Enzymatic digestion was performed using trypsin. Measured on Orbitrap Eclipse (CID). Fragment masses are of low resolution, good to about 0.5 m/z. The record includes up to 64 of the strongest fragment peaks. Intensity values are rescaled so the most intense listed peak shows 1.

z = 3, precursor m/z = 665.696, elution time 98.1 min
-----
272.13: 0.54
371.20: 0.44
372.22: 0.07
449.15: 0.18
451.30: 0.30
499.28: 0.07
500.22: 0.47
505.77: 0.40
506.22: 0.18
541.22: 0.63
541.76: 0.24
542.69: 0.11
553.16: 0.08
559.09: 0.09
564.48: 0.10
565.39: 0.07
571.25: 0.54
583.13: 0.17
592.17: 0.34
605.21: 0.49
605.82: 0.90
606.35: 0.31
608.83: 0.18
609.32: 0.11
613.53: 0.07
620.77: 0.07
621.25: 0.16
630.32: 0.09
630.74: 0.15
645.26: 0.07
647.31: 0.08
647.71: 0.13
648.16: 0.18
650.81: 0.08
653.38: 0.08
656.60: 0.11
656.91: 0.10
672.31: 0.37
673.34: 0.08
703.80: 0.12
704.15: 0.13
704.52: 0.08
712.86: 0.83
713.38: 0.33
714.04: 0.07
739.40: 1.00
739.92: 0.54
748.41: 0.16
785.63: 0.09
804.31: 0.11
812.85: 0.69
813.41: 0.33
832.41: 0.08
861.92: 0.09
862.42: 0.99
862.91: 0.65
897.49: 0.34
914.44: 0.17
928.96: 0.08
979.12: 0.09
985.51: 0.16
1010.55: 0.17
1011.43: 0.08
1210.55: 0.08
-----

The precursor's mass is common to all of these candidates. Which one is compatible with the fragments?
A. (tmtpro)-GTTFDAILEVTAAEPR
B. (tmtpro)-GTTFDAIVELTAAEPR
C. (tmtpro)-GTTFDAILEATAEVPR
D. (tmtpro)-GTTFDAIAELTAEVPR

D. b and y ions matched: 6 for A, 5 for B, 10 for C and 12 for D.

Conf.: almost certain, 99%
Fragment assignments: b12-H2O++ = 739.40, b14++ = 862.42, b9++ = 605.82, b11++ = 712.86, b13++ = 812.85, b8++ = 541.22, y5 = 571.25, y2 = 272.13, y4 = 500.22, y3 = 371.20, y6 = 672.31, b6 = 897.49, b7 = 1010.55, y8 = 914.44, y9 = 985.51, b12++ = 748.41, b11-H2O++ = 703.80, b10-H2O++ = 653.38, b7 isotope = 1011.43, y6 isotope = 673.34, b9 = 1210.55, y3 isotope = 372.22